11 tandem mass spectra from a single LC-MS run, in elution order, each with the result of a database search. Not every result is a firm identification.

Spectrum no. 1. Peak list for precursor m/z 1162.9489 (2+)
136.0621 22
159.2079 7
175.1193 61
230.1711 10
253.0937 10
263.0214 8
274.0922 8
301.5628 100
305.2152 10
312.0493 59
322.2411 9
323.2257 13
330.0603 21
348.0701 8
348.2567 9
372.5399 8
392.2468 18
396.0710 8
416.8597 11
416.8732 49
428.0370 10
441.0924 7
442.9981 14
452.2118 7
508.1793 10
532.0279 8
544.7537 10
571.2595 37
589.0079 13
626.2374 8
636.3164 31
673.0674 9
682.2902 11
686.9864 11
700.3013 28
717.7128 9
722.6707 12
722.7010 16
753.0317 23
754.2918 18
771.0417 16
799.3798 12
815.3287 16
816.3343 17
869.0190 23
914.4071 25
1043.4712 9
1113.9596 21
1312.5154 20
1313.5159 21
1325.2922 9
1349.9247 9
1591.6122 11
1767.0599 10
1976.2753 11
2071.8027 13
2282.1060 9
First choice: [TMTpro]-SEDYDAGGS[Phospho]QDDEGSHDR at M+1 [high]
Fragment matches: 175.12: y1; 571.26: y5; 636.32: b3; 700.30: y6; 914.41: b5; 1313.52: y13-H3PO4 iso1; 1312.52: y13-H3PO4; 392.25: b1; 816.33: y7 iso1; 815.33: y7; 799.38: b4; 682.29: y6-H2O; 305.22: cleaved tag

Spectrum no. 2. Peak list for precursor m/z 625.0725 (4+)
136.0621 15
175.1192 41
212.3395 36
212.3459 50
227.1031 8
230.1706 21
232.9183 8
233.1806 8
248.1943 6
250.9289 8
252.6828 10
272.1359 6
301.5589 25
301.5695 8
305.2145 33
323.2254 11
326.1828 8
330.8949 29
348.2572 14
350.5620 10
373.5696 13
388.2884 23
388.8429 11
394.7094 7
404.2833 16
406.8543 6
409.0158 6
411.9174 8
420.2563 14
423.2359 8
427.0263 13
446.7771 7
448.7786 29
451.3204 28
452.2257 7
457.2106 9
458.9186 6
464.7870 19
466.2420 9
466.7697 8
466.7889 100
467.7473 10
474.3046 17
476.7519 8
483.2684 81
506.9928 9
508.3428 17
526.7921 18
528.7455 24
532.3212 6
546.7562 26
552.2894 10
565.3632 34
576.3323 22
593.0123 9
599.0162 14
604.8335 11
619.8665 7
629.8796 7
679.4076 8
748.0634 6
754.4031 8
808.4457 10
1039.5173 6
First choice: [TMTpro]-VGDTEK[TMTpro]PEPERS[Phospho]PPNR at M+1 [low]
Fragment matches: 483.27: y4; 175.12: y1; 305.21: cleaved tag; 576.33: b3; 404.28: b1; 552.29: y5-H3PO4; 467.75: y8-H3PO4++; 466.24: y4-NH3; 619.87: b6++; 272.14: y2-NH3

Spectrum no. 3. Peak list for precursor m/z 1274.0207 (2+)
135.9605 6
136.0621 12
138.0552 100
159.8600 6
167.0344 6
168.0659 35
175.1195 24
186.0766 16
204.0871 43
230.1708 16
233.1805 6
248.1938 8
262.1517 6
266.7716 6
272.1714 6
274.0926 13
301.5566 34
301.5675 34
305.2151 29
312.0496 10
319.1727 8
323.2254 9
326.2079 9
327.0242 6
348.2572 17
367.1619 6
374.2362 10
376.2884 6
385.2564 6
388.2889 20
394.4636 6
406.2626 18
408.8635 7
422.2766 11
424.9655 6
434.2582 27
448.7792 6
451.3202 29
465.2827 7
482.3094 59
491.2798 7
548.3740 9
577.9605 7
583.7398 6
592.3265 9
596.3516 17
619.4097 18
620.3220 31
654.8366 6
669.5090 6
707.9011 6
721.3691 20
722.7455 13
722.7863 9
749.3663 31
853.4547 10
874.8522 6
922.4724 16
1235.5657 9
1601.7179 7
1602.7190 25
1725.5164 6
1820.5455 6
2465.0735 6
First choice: [TMTpro]-EGEEPGPDS[Phospho]EN[Deamidated]S[Phospho]QENPPLR at M+1 [high]
Fragment matches: 482.31: y4; 620.32: b3; 749.37: b4; 305.22: cleaved tag; 434.26: b1; 175.12: y1; 721.37: a4; 406.26: a1; 596.35: y5; 922.47: y8-H3PO4; 853.45: y7; 592.33: a3; 465.28: y4-NH3; 491.28: b2; 367.16: internal-PGPD; 385.26: y3

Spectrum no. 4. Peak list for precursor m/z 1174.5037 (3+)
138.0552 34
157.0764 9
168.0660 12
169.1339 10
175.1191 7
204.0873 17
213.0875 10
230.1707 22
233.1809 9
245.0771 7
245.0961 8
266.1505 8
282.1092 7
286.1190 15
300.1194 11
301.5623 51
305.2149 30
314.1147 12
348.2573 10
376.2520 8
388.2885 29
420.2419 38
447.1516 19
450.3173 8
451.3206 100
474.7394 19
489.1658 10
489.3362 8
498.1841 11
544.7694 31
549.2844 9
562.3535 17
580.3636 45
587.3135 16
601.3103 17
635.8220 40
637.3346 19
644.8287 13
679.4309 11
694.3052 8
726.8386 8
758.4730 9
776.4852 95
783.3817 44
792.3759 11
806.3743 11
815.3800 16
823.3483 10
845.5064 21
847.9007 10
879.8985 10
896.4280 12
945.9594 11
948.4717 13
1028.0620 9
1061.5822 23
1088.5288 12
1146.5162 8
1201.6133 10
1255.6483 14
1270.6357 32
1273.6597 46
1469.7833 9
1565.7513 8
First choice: [TMTpro]-DENERAS[Phospho]LS[Phospho]PM[Oxidation]DEPVPDSES[Phospho]PVEK[TMTpro] [very high]
Fragment matches: 451.32: y1; 776.49: y4; 1273.66: y9-H3PO4; 580.36: y2; 420.24: b1; 544.77: b7-H3PO4++; 305.21: cleaved tag; 1061.58: y7-H3PO4; 845.51: y5-H3PO4; 637.33: y9-H3PO4++; 474.74: b5++; 601.31: b8-H3PO4++; 562.35: y2-H2O; 948.47: b5; 1088.53: b7-H3PO4; 792.38: b4; 679.43: y3; 300.12: internal-PDS; 1201.61: b8-H3PO4; 489.17: internal-PM[Oxidation]DE; 213.09: internal-PD; 549.28: b2; 758.47: y4-H2O; 1469.78: y11-H3PO4; 245.10: internal-PM[Oxidation]; 245.08: internal-DE; 282.11: internal-PDS-H2O

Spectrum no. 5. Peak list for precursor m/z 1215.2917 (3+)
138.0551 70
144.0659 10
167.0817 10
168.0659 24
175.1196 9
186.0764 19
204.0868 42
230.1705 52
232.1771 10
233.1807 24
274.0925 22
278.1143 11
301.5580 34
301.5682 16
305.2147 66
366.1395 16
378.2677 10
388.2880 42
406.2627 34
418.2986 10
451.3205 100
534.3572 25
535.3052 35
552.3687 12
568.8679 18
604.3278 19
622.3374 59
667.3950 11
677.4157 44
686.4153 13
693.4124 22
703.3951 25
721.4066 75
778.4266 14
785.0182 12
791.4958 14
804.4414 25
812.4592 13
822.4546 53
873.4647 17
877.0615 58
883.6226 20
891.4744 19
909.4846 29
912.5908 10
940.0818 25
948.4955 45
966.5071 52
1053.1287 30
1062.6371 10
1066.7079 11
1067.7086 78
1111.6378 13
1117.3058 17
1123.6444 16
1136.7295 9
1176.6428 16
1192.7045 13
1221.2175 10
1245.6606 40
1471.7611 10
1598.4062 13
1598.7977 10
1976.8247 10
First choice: [TMTpro]-TESVTSGPLS[Phospho]PEGS[Phospho]PSK[TMTpro]S[Phospho]PSK[TMTpro]K[TMTpro] [very high]
Fragment matches: 451.32: y1; 1067.71: y4; 721.41: b4; 305.21: cleaved tag; 622.34: b3; 877.06: y8-H3PO4++; 822.45: b5; 966.51: b7; 948.50: b7-H2O; 1245.66: b10-H3PO4; 535.31: b2; 406.26: b1; 909.48: b6; 703.40: b4-H2O; 804.44: b5-H2O; 534.36: y4++; 693.41: a4; 883.62: y2; 604.33: b3-H2O; 891.47: b6-H2O; 568.87: y5-H3PO4++; 1176.64: b9; 785.02: y6-H3PO4++; 378.27: a1; 1471.76: b12-H3PO4; 1136.73: y5-H3PO4

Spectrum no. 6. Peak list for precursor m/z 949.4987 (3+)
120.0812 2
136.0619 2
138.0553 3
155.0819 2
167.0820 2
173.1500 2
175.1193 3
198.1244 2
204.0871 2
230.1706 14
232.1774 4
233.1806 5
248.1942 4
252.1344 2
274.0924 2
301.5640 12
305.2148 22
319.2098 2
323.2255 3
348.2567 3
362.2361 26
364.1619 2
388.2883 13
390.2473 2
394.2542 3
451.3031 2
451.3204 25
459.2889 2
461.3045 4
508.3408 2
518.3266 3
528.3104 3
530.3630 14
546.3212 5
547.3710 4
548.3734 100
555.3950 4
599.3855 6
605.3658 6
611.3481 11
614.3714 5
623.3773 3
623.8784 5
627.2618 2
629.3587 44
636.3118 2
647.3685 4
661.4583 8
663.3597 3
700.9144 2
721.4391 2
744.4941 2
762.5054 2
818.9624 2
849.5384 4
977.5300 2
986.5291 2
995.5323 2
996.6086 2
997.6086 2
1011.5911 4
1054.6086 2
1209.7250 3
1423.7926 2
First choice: [TMTpro]-GPSTPK[TMTpro]S[Phospho]PGAS[Phospho]NFSTLPK[TMTpro] at M+1 [moderate] or [TMTpro]-GPST[Phospho]PK[TMTpro]S[Phospho]PGASNFSTLPK[TMTpro] at M+1 [very low]
Same sequence; the site is what is uncertain.
Fragment matches (top candidate): 548.37: y2; 629.36: b4-H2O; 362.24: b1; 451.32: y1; 305.21: cleaved tag; 530.36: y2-H2O; 661.46: y3; 623.88: b7-H3PO4++ iso1; 546.32: b3; 849.54: y5; 647.37: b4; 663.36: b7-H2O++; 528.31: b3-H2O; 518.33: a3; 623.38: b7-H3PO4++; 997.61: y6 iso1; 120.08: F immonium; 155.08: internal-PG; 459.29: b2; 762.51: y4; 996.61: y6; 744.49: y4-H2O

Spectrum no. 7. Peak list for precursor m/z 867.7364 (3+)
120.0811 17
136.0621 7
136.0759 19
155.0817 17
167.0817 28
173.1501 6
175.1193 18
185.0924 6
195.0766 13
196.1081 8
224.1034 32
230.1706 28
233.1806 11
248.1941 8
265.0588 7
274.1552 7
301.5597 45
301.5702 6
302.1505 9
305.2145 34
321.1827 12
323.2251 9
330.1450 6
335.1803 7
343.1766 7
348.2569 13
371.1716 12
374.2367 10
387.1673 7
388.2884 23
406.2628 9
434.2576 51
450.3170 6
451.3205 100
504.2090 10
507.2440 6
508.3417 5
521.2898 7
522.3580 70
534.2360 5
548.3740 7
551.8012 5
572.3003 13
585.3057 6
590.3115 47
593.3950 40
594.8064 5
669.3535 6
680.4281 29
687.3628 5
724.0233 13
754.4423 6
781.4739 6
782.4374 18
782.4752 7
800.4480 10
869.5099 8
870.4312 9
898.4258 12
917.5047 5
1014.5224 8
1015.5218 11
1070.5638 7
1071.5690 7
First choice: [TMTpro]-ESS[Phospho]PLYS[Phospho]PGFSDSTSAAK[TMTpro] at M+2 [high] or [TMTpro]-ESS[Phospho]PLY[Phospho]SPGFSDSTSAAK[TMTpro] at M+2 [very low]
Same sequence; the site is what is uncertain.
Fragment matches (top candidate): 451.32: y1; 522.36: y2; 434.26: b1; 590.31: b3-H3PO4; 593.40: y3; 305.21: cleaved tag; 680.43: y4; 136.08: Y immonium; 120.08: F immonium; 155.08: internal-PG; 898.43: b5; 504.21: internal-PGFSD; 800.45: b5-H3PO4; 302.15: internal-PGF; 406.26: a1; 870.43: a5; 782.48: y5 iso1; 265.06: internal-S[Phospho]P; 1071.57: y8 iso1; 521.29: b2; 1070.56: y8; 781.47: y5; 687.36: b4-H3PO4

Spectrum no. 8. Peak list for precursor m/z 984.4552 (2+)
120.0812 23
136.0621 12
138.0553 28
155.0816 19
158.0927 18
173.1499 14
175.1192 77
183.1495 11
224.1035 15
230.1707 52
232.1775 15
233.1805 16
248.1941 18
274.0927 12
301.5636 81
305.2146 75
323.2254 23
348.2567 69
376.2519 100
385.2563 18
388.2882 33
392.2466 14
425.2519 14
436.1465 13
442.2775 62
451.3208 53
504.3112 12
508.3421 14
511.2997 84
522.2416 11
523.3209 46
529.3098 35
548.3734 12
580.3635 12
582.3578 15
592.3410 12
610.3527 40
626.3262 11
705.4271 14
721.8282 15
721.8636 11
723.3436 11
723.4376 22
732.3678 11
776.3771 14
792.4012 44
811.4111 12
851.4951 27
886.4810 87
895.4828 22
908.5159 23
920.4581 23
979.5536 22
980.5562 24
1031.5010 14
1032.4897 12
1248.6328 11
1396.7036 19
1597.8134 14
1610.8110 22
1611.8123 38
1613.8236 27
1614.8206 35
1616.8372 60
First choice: [TMTpro]-AFSIQGAPS[Phospho]DS[Phospho]GPLR at M+1 [very high]
Fragment matches: 376.25: b1; 511.30: y5-H3PO4; 175.12: y1; 305.21: cleaved tag; 348.26: a1; 442.28: y4; 523.32: b2; 610.35: b3; 851.50: b5; 980.56: b7 iso1; 120.08: F immonium; 908.52: b6; 979.55: b7; 723.44: b4; 385.26: y3; 158.09: y1-NH3; 582.36: a3; 705.43: b4-H2O; 425.25: y4-NH3; 592.34: b3-H2O; 626.33: y6-H3PO4

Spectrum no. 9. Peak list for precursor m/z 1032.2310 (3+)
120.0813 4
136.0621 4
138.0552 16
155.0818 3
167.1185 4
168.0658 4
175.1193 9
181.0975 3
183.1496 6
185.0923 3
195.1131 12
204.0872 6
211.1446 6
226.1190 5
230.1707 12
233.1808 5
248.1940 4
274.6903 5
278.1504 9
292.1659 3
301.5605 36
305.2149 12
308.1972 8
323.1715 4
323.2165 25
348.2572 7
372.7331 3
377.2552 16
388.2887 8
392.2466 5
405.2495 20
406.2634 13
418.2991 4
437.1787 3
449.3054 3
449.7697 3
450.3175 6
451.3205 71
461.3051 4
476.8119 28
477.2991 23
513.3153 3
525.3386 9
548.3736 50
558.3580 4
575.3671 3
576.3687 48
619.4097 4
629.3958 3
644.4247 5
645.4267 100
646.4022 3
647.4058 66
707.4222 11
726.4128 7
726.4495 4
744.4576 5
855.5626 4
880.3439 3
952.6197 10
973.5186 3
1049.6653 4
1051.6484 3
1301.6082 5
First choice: [TMTpro]-TAVAPPPLPGANNSGSET[Phospho]PPPLPPK[TMTpro] [low] or [TMTpro]-TAVAPPPLPGANNSGS[Phospho]ETPPPLPPK[TMTpro] [very low] or [TMTpro]-TAVAPPPLPGANNS[Phospho]GSETPPPLPPK[TMTpro] [very low]
Same sequence; the site is what is uncertain.
Fragment matches (top candidate): 645.43: y3; 451.32: y1; 647.41: b4; 548.37: y2; 576.37: b3; 476.81: y6++; 323.22: y3++; 477.30: b2; 405.25: internal-PPPL; 406.26: b1; 195.11: internal-PP; 305.21: cleaved tag; 952.62: y6; 525.34: y7++; 308.20: internal-PPL; 183.15: internal-PL-CO; 211.14: internal-PL; 226.12: internal-PGA; 274.69: y2++; 744.46: b5; 619.41: a4; 855.56: y5; 726.45: b5-H2O; 167.12: internal-PP-CO; 558.36: b3-H2O; 1049.67: y7; 449.31: a2; 1051.65: b8; 155.08: internal-PG; 292.17: internal-PPP; 629.40: b4-H2O; 973.52: y17-H3PO4++

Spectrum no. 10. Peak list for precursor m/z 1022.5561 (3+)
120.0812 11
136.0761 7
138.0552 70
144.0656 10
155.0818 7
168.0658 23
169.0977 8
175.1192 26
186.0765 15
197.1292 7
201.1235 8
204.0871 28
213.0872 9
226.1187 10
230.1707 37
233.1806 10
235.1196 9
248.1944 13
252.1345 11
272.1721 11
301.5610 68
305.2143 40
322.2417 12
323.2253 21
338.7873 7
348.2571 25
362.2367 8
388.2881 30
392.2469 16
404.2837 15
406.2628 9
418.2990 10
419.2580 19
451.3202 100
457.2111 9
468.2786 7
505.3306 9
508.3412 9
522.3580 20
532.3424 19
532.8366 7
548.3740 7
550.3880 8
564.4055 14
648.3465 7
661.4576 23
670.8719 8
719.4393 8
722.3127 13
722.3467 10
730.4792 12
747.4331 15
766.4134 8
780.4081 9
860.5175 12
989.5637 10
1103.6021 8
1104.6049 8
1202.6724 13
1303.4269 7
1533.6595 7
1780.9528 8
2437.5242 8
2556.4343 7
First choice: [TMTpro]-NLSQIENVHGYVLQSHIS[Phospho]PLK[TMTpro] at M+1 [very high]
Fragment matches: 451.32: y1; 305.21: cleaved tag; 661.46: y3; 419.26: b1; 532.34: b2; 747.43: b4; 564.41: y2; 1202.67: b8; 860.52: b5; 730.48: y4-H3PO4; 989.56: b6; 780.41: b11++; 1104.60: b7 iso1; 1103.60: b7; 719.44: a4; 136.08: Y immonium

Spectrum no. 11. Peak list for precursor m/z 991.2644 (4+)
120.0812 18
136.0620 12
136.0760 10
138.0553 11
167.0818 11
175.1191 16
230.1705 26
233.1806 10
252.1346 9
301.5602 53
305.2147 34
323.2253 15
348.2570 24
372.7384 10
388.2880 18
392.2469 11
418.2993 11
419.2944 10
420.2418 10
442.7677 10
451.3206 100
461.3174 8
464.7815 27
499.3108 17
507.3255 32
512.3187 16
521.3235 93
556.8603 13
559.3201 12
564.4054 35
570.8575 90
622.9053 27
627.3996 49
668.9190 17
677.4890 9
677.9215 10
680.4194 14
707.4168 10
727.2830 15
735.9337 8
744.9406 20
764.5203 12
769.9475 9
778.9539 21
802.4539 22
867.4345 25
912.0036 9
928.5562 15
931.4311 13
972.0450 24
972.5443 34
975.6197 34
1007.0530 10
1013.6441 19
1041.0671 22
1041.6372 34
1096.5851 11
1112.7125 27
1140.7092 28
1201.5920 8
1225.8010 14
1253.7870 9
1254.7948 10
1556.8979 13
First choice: [TMTpro]-RPTPATLVLTSDQS[Phospho]S[Phospho]PEIDEDRIPNSLLK[TMTpro] at M+1 [high] or [TMTpro]-RPTPATLVLTS[Phospho]DQSS[Phospho]PEIDEDRIPNSLLK[TMTpro] at M+1 [very low]
Same sequence; the site is what is uncertain.
Fragment matches (top candidate): 451.32: y1; 521.32: b7++; 570.86: b8++; 627.40: b9++; 564.41: y2; 305.21: cleaved tag; 972.54: y14++ iso1; 975.62: y6; 1041.64: b7; 1140.71: b8; 1112.71: a8; 622.91: y8++; 464.78: b6++; 972.05: y14++; 802.45: y11++; 778.95: b12++; 744.94: y10++; 1013.64: a7; 668.92: b10-H2O++; 512.32: b7-H2O++; 928.56: b6; 680.42: y9++; 1225.80: a9; 1556.90: b12; 764.52: y4; 677.92: b10++; 1254.79: b9 iso1; 1253.79: b9; 769.95: b12-H2O++; 677.49: y3; 735.93: y10-H2O++; 461.32: b1

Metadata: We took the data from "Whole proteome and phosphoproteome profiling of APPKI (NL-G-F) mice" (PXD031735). Organism of origin: Mus musculus. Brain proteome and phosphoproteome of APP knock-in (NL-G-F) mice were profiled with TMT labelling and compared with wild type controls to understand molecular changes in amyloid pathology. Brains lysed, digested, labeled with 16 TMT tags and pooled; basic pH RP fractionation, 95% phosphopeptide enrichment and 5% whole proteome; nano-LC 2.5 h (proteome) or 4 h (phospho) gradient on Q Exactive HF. Experimental condition: material: brain. Peptides were generated by digestion with trypsin. These are HCD spectra acquired on Q Exactive HF.